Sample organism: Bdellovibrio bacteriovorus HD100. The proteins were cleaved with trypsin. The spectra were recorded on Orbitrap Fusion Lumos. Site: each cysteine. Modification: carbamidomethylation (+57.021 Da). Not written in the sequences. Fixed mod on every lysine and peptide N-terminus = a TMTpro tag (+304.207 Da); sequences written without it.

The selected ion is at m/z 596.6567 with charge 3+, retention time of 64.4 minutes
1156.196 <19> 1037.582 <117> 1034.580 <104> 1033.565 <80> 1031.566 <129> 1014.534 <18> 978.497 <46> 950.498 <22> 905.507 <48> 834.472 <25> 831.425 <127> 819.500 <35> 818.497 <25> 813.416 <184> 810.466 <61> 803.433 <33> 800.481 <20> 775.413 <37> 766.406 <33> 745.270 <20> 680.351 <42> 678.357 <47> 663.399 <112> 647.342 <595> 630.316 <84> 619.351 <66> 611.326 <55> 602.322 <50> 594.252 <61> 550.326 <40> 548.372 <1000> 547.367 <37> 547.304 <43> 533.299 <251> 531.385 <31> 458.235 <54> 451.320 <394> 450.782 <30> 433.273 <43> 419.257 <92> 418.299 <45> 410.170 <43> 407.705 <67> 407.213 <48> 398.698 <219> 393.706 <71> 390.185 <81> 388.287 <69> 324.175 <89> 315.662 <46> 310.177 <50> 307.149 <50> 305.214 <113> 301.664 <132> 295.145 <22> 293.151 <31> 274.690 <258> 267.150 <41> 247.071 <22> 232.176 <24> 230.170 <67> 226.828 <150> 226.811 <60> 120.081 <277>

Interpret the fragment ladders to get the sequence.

The 3+ precursor ion, m/z 596.6567, has neutral mass 1786.948 Da.

Stepping through the y ions from the C-terminus, beginning from water plus a proton (19.018):
y1 451.320: +432.302 = K(+304.21)
y2 548.372: +97.052 = P
y3 663.399: +115.027 = D
y4 810.466: +147.067 = F
From the final y ion to the full peptide (MH+): 977.49 = a gap (residues unknown)

b series, reading in from the N-terminus, initial value a proton (1.007):
b1 419.257: +418.250 = N with the terminal +304.21
b2 533.299: +114.042 = N
b3 647.342: +114.043 = N
b5 831.425: +184.083 = a gap that could be P + S
b6 978.497: +147.072 = F

So far the sequence reads NNN{184.083}FFDPK, with masses in place of the unread parts.

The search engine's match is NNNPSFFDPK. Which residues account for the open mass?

PS weighs 184.085, for the gap of 184.083.
Peptide mass: 1786.950 Da (calculated).

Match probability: 0.99
Peak assignments: y1 = 451.320; y2 = 548.372; y2++ = 274.690; y3 = 663.399; y4 = 810.466; b1 = 419.257; b2 = 533.299; b3 = 647.342; b5 = 831.425; b6 = 978.497; b3-NH3 = 630.316; b5-H2O = 813.416; a3 = 619.351; a5 = 803.433; a6 = 950.498; FF-CO internal = 267.150; FF internal = 295.145; FFD internal = 410.170; PSFFD internal = 594.252; imm F = 120.081; cleaved tag = 305.214